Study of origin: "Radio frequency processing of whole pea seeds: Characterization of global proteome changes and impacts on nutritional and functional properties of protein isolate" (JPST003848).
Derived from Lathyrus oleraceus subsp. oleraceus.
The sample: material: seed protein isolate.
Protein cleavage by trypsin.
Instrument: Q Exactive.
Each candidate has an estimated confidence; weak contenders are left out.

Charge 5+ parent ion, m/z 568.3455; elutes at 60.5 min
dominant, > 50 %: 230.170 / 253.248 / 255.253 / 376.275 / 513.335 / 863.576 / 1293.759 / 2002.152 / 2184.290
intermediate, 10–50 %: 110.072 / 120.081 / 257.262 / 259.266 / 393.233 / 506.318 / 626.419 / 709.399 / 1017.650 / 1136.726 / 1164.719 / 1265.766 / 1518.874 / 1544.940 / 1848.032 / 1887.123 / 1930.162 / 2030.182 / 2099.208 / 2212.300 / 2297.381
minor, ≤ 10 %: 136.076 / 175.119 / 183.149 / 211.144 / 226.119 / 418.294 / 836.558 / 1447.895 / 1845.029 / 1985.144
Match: [TMT6plex]-YLK[TMT6plex]PGFEPQVIRDPLLHK[TMT6plex]
Estimated confidence: 0.99
Mods: a TMT 6/10/11-plex tag on the N-terminus, a TMT 6/10/11-plex tag on K3 and a TMT 6/10/11-plex tag on K18
Molecular formula: C126[13C]12H220N29[15N]3O31
Calculated mass: 2836.6936 Da
Precursor error: -0.9 ppm
Protein: Beta-ureidopropionase (KIW84_072598, A0A9D4VLE3)
Residues: 388-405
Organism: Pisum sativum
Measured neutral mass: 2836.691 Da
Residues whose order the peaks leave open: P4-G5, V10-R12
Peak annotations:
376.275  y1
513.335  y2
626.419  y3
836.558  y5
1447.895  y10
1544.940  y11
393.233  b1
506.318  b2
863.576  b3
1017.650  b5
1164.719  b6
1293.759  b7
1518.874  b9
1887.123  b12
2002.152  b13
2099.208  b14
2212.300  b15
1985.144  b13-NH3
1136.726  a6
1265.766  a7
2184.290  a15
183.149  int PL-CO
211.144  int PL
226.119  int PQ
709.399  int PQVIRD
110.072  H immonium
120.081  F immonium
136.076  Y immonium
230.170  cleaved tag